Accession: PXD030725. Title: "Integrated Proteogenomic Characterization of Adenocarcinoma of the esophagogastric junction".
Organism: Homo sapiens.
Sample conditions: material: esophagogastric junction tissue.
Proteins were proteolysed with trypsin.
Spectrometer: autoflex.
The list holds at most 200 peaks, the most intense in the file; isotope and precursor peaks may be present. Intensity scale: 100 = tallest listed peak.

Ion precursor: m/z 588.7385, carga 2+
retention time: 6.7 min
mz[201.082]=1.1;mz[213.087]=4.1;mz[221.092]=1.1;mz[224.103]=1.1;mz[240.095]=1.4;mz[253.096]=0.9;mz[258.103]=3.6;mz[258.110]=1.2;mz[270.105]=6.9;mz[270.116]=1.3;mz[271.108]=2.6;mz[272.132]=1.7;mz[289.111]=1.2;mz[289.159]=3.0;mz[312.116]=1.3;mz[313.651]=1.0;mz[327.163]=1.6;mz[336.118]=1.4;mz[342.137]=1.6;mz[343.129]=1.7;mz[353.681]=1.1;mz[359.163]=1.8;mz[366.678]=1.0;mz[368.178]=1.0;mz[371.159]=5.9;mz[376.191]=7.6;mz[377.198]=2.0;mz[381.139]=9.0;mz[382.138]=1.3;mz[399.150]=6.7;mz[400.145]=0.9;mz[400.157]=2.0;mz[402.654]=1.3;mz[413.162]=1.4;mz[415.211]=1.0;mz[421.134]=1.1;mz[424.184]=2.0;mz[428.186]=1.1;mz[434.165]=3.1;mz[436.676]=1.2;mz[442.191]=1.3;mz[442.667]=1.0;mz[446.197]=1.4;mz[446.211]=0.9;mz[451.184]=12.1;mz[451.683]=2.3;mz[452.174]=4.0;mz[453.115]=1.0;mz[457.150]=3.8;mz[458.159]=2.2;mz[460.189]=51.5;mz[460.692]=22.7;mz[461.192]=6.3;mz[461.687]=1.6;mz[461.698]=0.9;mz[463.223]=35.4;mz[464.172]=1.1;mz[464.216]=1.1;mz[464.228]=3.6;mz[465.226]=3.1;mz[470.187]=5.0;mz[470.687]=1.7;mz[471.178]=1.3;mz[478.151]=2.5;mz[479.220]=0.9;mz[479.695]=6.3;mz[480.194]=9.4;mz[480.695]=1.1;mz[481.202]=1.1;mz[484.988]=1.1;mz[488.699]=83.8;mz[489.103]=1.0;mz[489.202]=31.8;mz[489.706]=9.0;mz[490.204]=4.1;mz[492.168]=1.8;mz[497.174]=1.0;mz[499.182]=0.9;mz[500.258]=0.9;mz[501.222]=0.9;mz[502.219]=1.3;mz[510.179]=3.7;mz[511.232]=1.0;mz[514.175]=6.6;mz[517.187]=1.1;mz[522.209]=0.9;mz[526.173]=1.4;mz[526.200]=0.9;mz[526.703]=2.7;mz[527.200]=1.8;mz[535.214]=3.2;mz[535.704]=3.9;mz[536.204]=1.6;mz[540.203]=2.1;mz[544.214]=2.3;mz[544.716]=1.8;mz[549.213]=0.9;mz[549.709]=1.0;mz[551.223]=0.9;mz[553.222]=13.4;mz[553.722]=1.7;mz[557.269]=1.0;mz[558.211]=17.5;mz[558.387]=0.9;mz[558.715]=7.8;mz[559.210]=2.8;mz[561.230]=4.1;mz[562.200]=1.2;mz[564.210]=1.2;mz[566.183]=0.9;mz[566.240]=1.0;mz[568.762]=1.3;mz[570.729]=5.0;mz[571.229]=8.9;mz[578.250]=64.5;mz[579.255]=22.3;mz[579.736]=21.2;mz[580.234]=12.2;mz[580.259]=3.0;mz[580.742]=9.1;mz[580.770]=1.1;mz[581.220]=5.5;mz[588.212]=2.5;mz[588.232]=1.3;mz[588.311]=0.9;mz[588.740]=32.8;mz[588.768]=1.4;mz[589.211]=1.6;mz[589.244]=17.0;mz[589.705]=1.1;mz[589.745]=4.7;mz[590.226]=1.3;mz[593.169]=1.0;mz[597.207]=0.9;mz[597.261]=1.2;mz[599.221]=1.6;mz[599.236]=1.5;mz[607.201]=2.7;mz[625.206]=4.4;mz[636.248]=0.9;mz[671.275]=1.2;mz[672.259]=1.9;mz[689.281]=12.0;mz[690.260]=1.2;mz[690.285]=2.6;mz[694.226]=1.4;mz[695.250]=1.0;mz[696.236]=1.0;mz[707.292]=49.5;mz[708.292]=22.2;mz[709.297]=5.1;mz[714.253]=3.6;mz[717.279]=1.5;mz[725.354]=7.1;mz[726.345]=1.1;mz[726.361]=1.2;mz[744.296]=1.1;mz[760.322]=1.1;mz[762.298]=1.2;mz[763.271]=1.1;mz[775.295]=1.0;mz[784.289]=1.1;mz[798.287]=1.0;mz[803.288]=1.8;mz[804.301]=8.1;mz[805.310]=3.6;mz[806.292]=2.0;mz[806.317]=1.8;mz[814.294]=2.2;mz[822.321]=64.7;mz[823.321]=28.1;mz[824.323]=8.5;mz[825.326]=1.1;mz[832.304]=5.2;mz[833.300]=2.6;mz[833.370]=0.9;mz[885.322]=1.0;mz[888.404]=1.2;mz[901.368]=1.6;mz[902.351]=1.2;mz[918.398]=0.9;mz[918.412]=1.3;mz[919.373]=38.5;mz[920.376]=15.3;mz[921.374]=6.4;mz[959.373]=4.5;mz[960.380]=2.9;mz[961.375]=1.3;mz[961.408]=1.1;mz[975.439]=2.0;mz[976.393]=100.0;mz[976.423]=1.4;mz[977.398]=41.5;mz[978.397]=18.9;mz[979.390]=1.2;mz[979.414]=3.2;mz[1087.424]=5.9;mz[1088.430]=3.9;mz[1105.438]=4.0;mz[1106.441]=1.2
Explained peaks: 201.082 (b2); 213.087 (internal PD); 240.095 (b3-H2O); 258.110 (b3); 270.105 (internal GPD); 271.108 (internal GPD 13C); 272.132 (y2-NH3); 289.111 (internal SSN); 289.159 (y2); 359.163 (y3-NH3); 376.191 (y3); 377.198 (y3 13C); 399.150 (internal EGPD); 400.157 (internal EGPD 13C); 402.654 (y7-H2O++); 442.191 (a5); 446.197 (y4-NH3); 451.184 (y8-H2O++); 451.683 (y8-H2O++ 13C); 452.174 (b5-H2O); 460.189 (y8++); 460.692 (y8++ 13C); 461.192 (y8++ 13C2); 461.698 (y8++ 13C3); 463.223 (y4); 464.228 (y4 13C); 470.187 (b5); 479.695 (y9-H2O++); 480.194 (y9-NH3++); 480.695 (y9-NH3++ 13C); 488.699 (y9++); 489.202 (y9++ 13C); 489.706 (y9++ 13C2); 490.204 (y9++ 13C3); 544.214 (y10-H2O++); 544.716 (y10-H2O++ 13C); 553.222 (y10++); 553.722 (y10++ 13C); 561.230 (y5-NH3); 571.229 (a6); 578.250 (y5); 579.255 (y5 13C); 579.736 (prec-H2O++); 580.234 (prec-H2O++ 13C); 580.259 (y5 13C2); 581.220 (b6-H2O); 588.740 (prec++); 589.244 (prec++ 13C); 589.745 (prec++ 13C2); 599.236 (b6); 689.281 (y6-H2O); 690.260 (y6-NH3); 690.285 (y6-H2O 13C); 696.236 (b7-H2O); 707.292 (y6); 708.292 (y6 13C); 709.297 (y6 13C2); 714.253 (b7); 804.301 (y7-H2O); 805.310 (y7-H2O 13C); 806.317 (y7-H2O 13C2); 822.321 (y7); 823.321 (y7 13C); 824.323 (y7 13C2); 825.326 (y7 13C3); 901.368 (y8-H2O); 902.351 (y8-NH3); 919.373 (y8); 920.376 (y8 13C); 921.374 (y8 13C2); 959.373 (y9-NH3); 960.380 (y9-NH3 13C); 961.375 (y9-NH3 13C2); 976.393 (y9); 977.398 (y9 13C); 978.397 (y9 13C2); 1087.424 (y10-H2O); 1088.430 (y10-H2O 13C); 1105.438 (y10); 1106.441 (y10 13C)
Possible identities:
#1 AEGPDEDSSNR (very high, 99%)
PTMs: none | Elemental formula: C44H69N15O23 | Precursor error: -5.6 ppm | Explained intensity: 81% | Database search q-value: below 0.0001 | Species: Homo sapiens | Neutral mass: 1175.462 Da